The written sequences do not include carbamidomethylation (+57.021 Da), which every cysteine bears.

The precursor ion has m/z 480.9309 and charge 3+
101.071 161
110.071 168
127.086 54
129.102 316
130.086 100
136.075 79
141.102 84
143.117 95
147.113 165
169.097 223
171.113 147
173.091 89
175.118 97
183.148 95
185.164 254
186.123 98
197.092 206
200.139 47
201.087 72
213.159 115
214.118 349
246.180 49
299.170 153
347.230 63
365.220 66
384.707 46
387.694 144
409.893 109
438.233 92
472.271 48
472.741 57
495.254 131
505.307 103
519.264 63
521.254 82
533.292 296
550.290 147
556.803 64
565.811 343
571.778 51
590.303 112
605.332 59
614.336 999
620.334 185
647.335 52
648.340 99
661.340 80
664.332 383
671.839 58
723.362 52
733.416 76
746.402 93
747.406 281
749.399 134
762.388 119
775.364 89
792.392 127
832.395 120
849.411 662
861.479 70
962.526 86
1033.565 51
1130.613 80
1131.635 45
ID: VNPPATGAIDTTRK (very high, 99%)
Mods: none
Formula: C61H105N19O21
Error: -1.6 ppm
Cleavages seen: 9 of 13
Stretches of unproven order: V1-N2, G7-A8, T11-R13
Peak labels: y1-H2O 129.102, y1-NH3 130.086, y1 147.113, a2 186.123, b2-NH3 197.092, b2 214.118, y12^3 409.893, PPATGA internal 495.254, y4 505.307, y11-H2O^2 556.803, y11^2 565.811, y12-H2O^2 605.332, y12^2 614.336, y5 620.334, y6 733.416, y8 861.479, y9 962.526, y10 1033.565, y11 1130.613
Probable co-eluting peptide: LGQMGETVK, charge 2, m/z 481.75; its peaks: b2 171.113, y2 246.180, b3 299.170, y3 347.230, y5 533.292, y6 664.332, y7 792.392, y8 849.411

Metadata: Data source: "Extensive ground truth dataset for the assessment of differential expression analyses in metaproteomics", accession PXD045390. Digestion of the proteins employed trypsin. Which instrument and fragmentation? Orbitrap Exploris 480 and HCD.